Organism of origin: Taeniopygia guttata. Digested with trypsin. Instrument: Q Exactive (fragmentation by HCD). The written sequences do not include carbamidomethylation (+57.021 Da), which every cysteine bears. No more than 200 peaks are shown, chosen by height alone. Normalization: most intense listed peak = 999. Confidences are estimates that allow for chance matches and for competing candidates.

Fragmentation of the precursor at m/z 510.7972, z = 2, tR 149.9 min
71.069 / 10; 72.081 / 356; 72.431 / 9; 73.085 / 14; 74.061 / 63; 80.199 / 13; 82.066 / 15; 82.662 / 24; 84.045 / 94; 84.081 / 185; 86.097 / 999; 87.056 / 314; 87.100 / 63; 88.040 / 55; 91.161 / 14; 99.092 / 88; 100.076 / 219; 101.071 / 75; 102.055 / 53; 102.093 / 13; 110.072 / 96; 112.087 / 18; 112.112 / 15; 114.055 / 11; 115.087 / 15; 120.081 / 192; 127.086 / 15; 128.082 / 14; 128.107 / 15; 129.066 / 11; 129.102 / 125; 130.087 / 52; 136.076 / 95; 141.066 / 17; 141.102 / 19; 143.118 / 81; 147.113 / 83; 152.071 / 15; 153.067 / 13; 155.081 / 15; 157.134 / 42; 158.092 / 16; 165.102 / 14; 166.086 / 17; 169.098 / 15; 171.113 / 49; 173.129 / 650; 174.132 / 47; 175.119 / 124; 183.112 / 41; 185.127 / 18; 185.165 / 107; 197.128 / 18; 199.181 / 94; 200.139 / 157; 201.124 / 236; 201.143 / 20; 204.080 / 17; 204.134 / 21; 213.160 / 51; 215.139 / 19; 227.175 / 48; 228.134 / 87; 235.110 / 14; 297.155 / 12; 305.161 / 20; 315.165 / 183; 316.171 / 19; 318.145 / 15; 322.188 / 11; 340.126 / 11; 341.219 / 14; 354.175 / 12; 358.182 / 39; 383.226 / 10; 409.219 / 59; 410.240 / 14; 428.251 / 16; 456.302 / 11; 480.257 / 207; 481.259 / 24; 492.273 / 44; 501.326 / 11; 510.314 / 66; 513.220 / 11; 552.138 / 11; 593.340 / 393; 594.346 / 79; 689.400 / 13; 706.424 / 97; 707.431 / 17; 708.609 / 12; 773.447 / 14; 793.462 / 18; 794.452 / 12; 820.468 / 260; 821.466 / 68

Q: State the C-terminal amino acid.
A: Arginine, i.e. R.

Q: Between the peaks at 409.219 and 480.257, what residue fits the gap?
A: The two peaks differ by 71.038; this matches alanine (A), residue mass 71.037.

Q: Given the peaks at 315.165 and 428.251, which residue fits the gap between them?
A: The step is 113.086; leucine or isoleucine (L/I) has residue mass 113.084 and matches it.

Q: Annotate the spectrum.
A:
mz,ion
175.119,y1 +R
322.188,y2 +F
409.219,y3 +S
480.257,y4 +A
593.340,y5 +L
706.424,y6 +I
820.468,y7 +N
201.124,b2 +SL
315.165,b3 +N
428.251,b4 +I
158.092,y1-17
305.161,y2-17
689.400,y6-17
183.112,b2-18
297.155,b3-18
410.240,b4-18
173.129,a2
157.134,int LA-28
185.127,int LA
199.181,int IL-28
200.139,int LN-28
227.175,int IL
228.134,int LN
235.110,int SF
341.219,int LNI
86.097,immonium L/I
87.056,immonium N
112.087,immonium R-17
120.081,immonium F
87.100,immonium L/I iso1
174.132,a2 iso1
201.143,int LN-28 iso1
316.171,b3 iso1
481.259,y4 iso1
594.346,y5 iso1
707.431,y6 iso1
821.466,y7 iso1

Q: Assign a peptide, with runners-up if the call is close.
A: SLNILASFR (confident)

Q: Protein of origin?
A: Endoplasmic reticulum resident protein 29 (ERP29, A0A674GHL9), residues 236 to 244.

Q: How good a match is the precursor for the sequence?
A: Referenced to the computed m/z of 510.7955, the error is +3.4 ppm.

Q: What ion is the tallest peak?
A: Ion: immonium L/I. m/z: 86.097. Corresponds to the immonium ion of leucine or isoleucine.

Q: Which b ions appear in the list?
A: b2, b3 and b4.